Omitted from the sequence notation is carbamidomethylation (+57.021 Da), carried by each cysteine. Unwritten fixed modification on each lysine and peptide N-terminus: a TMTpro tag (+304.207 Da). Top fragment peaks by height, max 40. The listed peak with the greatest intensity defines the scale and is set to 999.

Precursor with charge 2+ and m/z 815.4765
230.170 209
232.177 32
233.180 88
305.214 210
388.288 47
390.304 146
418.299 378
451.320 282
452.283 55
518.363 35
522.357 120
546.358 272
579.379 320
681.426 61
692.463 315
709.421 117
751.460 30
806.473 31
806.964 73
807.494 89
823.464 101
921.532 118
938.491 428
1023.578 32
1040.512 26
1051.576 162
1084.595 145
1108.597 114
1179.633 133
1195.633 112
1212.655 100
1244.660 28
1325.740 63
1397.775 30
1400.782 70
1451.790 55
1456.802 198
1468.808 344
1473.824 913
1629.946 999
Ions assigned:
mz,ion
451.320,y1 +K
522.357,y2 +A
579.379,y3 +G
692.463,y4 +L
807.494,y5 +D
921.532,y6 +N
1084.595,y7 +Y
1212.655,y8 +Q
418.299,b1 +L
546.358,b2 +Q
709.421,b3 +Y
823.464,b4 +N
938.491,b5 +D
1051.576,b6 +L
1108.597,b7 +G
1179.633,b8 +A
1195.633,y8-NH3
390.304,a1
518.363,a2
681.426,a3
1023.578,a6
806.473,prec-H2O++
806.964,prec-NH3++
1629.946,prec
305.214,tag ion
Top hit: LQYNDLGAK
Confidence: confident, 99%
Modified residues: only the fixed ones
Mass error: +0.1 ppm
Share of listed intensity explained: 69%
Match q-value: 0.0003
Protein: Dystrophin-like (LOC103062955, A0A9F5MVI1)
Species: Python bivittatus
Observed mass: 1628.938 Da

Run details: Sample organism: Python bivittatus. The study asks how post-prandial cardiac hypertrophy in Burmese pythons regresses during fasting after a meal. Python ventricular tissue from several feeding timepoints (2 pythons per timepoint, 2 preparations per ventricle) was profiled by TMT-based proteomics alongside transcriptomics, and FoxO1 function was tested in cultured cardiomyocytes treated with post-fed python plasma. Conditions of this sample: material: heart ventricle tissue; mixed: pooled feeding timepoints (TMT multiplex). Protein digestion was performed with trypsin. Measured on Q Exactive HF-X. Processing: isotope clusters collapsed and converted to charge 1; other peaks left as measured.